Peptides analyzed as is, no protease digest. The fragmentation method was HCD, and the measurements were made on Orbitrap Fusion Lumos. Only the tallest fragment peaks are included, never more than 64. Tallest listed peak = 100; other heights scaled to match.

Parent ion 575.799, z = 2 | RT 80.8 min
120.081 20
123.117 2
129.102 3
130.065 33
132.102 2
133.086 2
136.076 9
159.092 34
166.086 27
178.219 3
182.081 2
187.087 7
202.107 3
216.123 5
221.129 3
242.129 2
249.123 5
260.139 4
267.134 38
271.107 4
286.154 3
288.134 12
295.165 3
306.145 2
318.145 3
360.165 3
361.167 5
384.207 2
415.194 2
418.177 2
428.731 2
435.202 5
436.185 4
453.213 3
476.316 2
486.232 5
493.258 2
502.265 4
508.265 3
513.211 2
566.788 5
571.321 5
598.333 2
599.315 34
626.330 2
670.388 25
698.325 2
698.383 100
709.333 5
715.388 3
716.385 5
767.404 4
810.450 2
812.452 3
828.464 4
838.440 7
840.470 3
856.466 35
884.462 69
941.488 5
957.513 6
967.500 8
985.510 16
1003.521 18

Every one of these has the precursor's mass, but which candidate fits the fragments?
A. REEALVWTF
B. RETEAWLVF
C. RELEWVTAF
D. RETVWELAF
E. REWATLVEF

REEALVWTF, candidate A. In terms of matched b and y ions, the counts are 11 for A, 4 for B, 4 for C, 4 for D and 6 for E.

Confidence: near certain, 99%
Peaks accounted for: 120.081 -> imm. F, 159.092 -> imm. W, 166.086 -> y1, 249.123 -> y2-H2O, 260.139 -> WT-CO internal, 267.134 -> y2, 286.154 -> b2, 288.134 -> WT internal, 415.194 -> b3, 435.202 -> y3-H2O, 453.213 -> y3, 486.232 -> b4, 493.258 -> b8++, 566.788 -> prec-H2O++, 571.321 -> a5, 599.315 -> b5, 670.388 -> a6, 698.383 -> b6, 856.466 -> a7, 884.462 -> b7, 957.513 -> a8, 967.500 -> b8-H2O, 985.510 -> b8